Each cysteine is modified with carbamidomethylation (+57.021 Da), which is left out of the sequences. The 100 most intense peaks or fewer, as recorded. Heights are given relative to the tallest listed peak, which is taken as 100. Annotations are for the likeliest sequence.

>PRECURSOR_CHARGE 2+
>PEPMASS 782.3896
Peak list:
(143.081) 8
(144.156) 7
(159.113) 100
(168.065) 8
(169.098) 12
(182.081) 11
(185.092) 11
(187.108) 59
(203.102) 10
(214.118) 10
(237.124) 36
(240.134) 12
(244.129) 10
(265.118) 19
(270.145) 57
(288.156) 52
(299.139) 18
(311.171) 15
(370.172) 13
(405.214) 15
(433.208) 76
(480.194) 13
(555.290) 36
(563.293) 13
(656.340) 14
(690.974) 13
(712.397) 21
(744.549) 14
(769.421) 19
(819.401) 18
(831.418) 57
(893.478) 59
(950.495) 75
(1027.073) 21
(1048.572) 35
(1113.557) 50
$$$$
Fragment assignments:
  182.081 y1 +Y
  893.478 y8
  950.495 y9 +G
  1113.557 y10 +Y
  187.108 b2 +SV
  288.156 b3 +T
  169.098 b2-18
  270.145 b3-18
  433.208 b4-18
  159.113 a2
  185.092 int PS
  237.124 int TY-28
  265.118 int TY
  370.172 int PSGQ
Ranked matches:
  SVTYYGPSGQKTIY (90%)
Calculated mass: 1562.7617 Da
Mass error: +1.9 ppm
Share of listed intensity explained: 62%
Bonds covered: 6 of 13
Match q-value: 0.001
Source protein: CD166 antigen (Alcam, Q61490)
Order taken from the database: S1-V2, P7-I13

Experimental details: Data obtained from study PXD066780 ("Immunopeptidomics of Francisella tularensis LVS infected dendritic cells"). Which protease was used? None; the peptides were measured undigested. What were the spectra measured on? Q Exactive.